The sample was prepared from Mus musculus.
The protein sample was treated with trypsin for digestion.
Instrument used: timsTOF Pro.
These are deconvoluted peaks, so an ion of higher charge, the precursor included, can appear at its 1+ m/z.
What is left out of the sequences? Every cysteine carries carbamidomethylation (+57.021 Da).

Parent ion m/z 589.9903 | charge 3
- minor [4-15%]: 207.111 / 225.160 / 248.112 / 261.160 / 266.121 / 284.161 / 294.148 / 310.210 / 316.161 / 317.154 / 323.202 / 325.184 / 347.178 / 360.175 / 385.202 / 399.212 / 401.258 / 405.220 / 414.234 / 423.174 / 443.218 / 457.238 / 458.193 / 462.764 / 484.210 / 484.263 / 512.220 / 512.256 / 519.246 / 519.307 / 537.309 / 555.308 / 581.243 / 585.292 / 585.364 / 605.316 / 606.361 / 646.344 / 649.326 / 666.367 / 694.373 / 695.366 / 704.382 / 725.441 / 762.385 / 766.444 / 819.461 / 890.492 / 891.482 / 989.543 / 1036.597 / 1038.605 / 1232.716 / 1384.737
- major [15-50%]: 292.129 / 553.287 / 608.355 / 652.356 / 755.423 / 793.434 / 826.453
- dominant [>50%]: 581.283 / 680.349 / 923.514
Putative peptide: SFGMIPVLPAFAGHVPK
Match probability: 99%
Modifications: none | Elemental formula: C85H130N20O19S | Theoretical neutral mass: 1766.9542 Da | Mass error: -2.9 ppm | Explained intensity: 36% | Cleavages seen: 9 of 16 | Order not shown by the fragments: S1-G3, P6-V7, G13-K17
Fragment matches:
  581.283 PAFAGH internal
  923.514 y9
  755.423 y7
  608.355 y6
  292.129 b3
  826.453 y8
  423.174 b4
  1036.597 y10
  1232.716 y12
  405.220 y8-17^2+
  537.309 y5
  207.111 a2